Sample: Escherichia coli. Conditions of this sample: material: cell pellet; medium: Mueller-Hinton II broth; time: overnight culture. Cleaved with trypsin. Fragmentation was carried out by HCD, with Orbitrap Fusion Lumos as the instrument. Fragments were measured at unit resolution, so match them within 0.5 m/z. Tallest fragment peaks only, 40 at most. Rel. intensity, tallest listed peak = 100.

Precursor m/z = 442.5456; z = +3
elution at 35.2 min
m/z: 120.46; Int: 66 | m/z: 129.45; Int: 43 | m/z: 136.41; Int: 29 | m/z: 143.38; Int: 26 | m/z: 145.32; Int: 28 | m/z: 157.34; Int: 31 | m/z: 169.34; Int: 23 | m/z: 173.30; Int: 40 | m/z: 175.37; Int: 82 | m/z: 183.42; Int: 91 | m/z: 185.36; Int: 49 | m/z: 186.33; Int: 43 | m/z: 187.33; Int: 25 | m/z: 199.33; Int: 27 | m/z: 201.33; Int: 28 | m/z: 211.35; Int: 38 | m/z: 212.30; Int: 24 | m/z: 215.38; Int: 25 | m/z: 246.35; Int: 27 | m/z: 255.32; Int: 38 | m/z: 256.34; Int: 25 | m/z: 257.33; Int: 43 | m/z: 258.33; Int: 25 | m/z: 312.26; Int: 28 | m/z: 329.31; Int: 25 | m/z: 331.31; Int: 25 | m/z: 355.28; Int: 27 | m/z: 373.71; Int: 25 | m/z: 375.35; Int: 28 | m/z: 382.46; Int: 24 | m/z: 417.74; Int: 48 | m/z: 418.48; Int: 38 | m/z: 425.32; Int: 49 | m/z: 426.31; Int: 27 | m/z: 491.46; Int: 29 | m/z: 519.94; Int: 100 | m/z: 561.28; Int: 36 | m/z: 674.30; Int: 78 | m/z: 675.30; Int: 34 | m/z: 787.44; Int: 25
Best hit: DGDGFAW(+3.99)IERR
Estimated confidence: strong, 85%
Other possibilities: something else (very weak, 15%)
Elemental formula: C57H84N18O19
Share of listed intensity explained: 25%
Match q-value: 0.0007
From protein: tRNA-modifying protein YgfZ (ygfZ, Q8XD41)
Protein positions: 78-88
Precursor neutral mass: 1324.615 Da
Order taken from the database: D1-D3, W7-E9
Explained peaks: 519.94 y8++ | 175.37 y1+ | 417.74 y6++ | 173.30 b2+ or b4++ | 255.32 y5+++ | 491.46 y7++ | 331.31 y2+ | 382.46 y5++